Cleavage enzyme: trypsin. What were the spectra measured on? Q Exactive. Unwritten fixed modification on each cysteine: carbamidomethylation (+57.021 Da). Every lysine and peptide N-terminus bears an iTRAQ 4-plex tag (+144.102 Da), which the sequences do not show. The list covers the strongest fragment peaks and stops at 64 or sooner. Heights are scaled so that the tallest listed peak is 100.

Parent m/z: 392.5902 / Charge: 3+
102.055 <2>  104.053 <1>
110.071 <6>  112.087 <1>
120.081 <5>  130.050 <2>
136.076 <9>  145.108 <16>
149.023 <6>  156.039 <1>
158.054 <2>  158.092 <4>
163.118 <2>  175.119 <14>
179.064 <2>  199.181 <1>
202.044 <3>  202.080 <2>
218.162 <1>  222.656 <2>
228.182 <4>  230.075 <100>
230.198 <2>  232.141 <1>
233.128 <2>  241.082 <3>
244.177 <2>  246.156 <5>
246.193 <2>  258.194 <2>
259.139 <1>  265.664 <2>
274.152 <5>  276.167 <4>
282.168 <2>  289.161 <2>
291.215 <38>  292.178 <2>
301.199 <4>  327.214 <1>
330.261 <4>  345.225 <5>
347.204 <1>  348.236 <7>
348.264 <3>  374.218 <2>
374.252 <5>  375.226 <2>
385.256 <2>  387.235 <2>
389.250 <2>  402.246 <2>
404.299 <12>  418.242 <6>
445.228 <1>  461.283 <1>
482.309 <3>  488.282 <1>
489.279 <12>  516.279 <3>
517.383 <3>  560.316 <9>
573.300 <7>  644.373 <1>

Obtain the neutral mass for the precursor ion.
The expression (m/z − 1.00728) × 3 evaluates to 1174.749 Da.

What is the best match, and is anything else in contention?
#1 TTAAAVILK | near certain, 99%

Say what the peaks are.
y(1) at 291.22; y(2) at 404.30; y(3) at 517.38; b(1) at 246.16; b(2) at 347.20; b(3) at 418.24; b(4) at 489.28; b(5) at 560.32; a(1) at 218.16; a(4) at 461.28; intact tag at 145.11

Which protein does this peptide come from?
Microsomal triglyceride transfer protein large subunit (Mttp, O08601), residues 541 to 549.